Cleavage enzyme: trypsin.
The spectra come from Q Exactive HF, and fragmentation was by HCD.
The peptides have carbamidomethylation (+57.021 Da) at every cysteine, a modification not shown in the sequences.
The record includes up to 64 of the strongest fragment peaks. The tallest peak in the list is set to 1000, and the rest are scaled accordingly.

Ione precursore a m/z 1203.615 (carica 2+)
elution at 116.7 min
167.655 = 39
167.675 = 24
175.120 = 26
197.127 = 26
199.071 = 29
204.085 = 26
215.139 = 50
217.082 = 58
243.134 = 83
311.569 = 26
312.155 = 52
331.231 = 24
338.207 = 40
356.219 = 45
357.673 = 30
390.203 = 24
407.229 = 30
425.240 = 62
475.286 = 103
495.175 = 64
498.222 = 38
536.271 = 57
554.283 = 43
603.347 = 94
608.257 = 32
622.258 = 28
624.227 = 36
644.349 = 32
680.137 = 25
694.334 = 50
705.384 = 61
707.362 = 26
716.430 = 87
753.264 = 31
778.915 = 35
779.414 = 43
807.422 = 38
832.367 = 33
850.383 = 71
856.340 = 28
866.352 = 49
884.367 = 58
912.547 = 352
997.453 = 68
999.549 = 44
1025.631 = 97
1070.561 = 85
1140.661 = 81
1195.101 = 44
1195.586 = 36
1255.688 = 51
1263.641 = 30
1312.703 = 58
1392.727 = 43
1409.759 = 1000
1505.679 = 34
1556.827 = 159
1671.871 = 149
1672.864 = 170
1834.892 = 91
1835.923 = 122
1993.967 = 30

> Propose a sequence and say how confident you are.
ELLSEYDFPGDDLPVIQGSALK [0.99]

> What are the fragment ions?
internal-PV (197.127); internal-SE-H2O (199.071); a2 (215.139); internal-SE (217.082); b2 (243.134); y3 (331.231); b3-H2O (338.207); b3 (356.219); b4-H2O (425.240); y5 (475.286); internal-SEYD (495.175); internal-PGDDL (498.222); b5-H2O (554.283); y6 (603.347); y14++ (705.384); y7 (716.430); y15++ (778.915); y15++ M+1 (779.414); b7-H2O (832.367); b7 (850.383); y9 (912.547); b8 (997.453); y10 (1025.631); y11 (1140.661); parent-NH3++ (1195.101); y12 (1255.688); y13 (1312.703); y14-NH3 (1392.727); y14 (1409.759); y15 (1556.827); y16 (1671.871); y16 M+1 (1672.864); y17 (1834.892)